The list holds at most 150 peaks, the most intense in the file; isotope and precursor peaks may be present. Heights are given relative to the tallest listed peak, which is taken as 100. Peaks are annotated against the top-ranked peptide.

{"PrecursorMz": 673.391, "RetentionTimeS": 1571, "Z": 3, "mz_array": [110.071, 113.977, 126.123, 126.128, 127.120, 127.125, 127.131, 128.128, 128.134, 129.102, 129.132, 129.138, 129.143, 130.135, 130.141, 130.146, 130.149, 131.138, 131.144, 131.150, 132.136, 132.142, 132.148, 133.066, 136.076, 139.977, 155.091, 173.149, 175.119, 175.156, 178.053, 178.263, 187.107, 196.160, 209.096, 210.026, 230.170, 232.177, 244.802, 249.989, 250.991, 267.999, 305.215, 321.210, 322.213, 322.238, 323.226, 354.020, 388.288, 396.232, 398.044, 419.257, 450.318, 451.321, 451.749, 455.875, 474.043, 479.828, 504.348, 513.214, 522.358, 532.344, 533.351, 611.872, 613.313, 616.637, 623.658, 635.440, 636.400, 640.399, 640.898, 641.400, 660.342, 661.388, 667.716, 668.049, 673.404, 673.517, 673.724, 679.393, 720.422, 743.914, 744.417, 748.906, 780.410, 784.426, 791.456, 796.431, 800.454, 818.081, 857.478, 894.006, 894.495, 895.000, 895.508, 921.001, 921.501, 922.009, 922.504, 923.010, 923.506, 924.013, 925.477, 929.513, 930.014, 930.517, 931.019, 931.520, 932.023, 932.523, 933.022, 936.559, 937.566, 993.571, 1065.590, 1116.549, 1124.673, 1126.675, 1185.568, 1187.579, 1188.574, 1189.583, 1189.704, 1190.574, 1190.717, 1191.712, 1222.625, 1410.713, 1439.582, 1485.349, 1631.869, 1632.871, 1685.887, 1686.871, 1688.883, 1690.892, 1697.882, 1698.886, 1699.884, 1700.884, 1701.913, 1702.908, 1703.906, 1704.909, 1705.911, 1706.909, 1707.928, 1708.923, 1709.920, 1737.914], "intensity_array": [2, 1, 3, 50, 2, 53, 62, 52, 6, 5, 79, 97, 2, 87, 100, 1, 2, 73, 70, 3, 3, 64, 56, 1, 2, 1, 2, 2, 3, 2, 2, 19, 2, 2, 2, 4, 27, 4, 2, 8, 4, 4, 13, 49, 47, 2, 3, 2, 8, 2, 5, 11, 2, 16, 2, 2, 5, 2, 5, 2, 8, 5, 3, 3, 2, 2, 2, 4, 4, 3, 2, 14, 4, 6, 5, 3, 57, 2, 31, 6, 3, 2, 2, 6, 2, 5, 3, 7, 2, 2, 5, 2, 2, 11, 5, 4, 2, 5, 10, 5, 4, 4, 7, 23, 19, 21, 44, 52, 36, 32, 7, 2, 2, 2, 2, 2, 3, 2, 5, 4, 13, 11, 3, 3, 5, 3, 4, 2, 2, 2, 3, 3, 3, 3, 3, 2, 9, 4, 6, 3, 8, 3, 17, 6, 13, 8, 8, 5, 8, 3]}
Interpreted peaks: 451.32 y1; 522.36 y2; 636.40 y3; 796.43 y4; 925.48 y5; 679.39 y6²⁺; 743.91 y7²⁺; 800.45 y8²⁺; 419.26 b1; 532.34 b2; 661.39 b3; 611.87 b5²⁺; 748.91 b7²⁺; 784.43 b8²⁺; 791.46 y8-H2O²⁺; 504.35 a2; 667.72 p-NH3³⁺; 305.22 whole tag; 126.12 tag reporter; 126.13 tag reporter; 127.12 tag reporter; 127.13 tag reporter; 127.13 tag reporter; 128.13 tag reporter; 128.13 tag reporter; 129.13 tag reporter; 129.14 tag reporter; 129.14 tag reporter; 130.14 tag reporter; 130.14 tag reporter; 130.15 tag reporter; 131.14 tag reporter; 131.14 tag reporter; 131.15 tag reporter; 132.14 tag reporter; 132.14 tag reporter; 132.15 tag reporter; 533.35 b2 isotope; 668.05 p-NH3³⁺ isotope; 744.42 y7²⁺ isotope
Possible peptides:
* (tmtpro)-NIEK(tmtpro)EC(cam)NAK(tmtpro), 0.99
Modified residues: a TMTpro tag on the N-terminus, a TMTpro tag on K4, carbamidomethylation on C6 and a TMTpro tag on K9
Chemical formula: C68[13C]21H151N17[15N]6O26S
Matched intensity: 54%
Bond coverage: 8 of 8
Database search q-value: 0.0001
Protein: Splicing factor 1 (Sf1, Q64213)
Position in protein: 166-174
Order not shown by the fragments: none

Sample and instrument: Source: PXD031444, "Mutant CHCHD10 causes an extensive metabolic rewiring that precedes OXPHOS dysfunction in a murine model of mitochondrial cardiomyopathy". The sample was prepared from Mus musculus. The sample: material: heart. Protease: trypsin. Fragmentation by HCD; spectra measured on Orbitrap Fusion Lumos.